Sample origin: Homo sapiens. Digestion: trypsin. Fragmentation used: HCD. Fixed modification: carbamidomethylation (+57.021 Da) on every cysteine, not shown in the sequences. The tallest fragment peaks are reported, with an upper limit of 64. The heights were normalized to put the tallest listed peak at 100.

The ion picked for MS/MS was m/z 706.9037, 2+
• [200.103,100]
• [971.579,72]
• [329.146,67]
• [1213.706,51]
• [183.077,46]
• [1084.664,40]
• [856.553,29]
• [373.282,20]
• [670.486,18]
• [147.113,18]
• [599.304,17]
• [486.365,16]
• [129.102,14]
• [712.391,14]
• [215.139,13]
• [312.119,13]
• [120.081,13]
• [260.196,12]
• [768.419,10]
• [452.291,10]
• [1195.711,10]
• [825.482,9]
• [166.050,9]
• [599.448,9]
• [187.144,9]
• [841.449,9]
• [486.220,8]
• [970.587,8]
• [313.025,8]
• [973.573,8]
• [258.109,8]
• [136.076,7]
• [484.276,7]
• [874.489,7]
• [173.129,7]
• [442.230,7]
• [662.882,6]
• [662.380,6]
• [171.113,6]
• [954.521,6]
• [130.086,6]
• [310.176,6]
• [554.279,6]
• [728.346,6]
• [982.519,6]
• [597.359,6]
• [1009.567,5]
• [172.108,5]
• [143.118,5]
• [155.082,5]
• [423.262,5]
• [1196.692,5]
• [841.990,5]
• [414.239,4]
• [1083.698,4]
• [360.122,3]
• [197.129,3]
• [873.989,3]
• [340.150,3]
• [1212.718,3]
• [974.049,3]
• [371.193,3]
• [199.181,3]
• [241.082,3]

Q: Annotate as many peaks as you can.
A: 147.113 is y1 +K | 260.196 is y2 +L | 373.282 is y3 +L | 486.365 is y4 +L | 599.448 is y5 +L | 670.486 is y6 +A | 856.553 is y8 +GQ(+0.98) | 971.579 is y9 +D | 1084.664 is y10 +I | 1213.706 is y11 +E | 200.103 is b2 +AQ | 329.146 is b3 +E | 442.230 is b4 +I | 129.102 is y1-H2O | 130.086 is y1-NH3 | 662.380 is y12-H2O^2+ | 183.077 is b2-NH3 | 312.119 is b3-NH3 | 172.108 is a2 | 258.109 is internal QE | 371.193 is internal QEI | 486.220 is internal QEID | 662.882 is y12-H2O^2+ isotope

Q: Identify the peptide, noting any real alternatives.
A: AQEIDGQ(+0.98)ALLLLK
Estimated probability: 0.99
Competing matches: none in contention

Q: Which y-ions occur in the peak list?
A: y1, y2, y3, y4, y5, y6, y8, y9, y10 and y11.

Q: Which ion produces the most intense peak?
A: For m/z 200.103, the assignment is b2: the first 2 residues (AQ), charge 1+.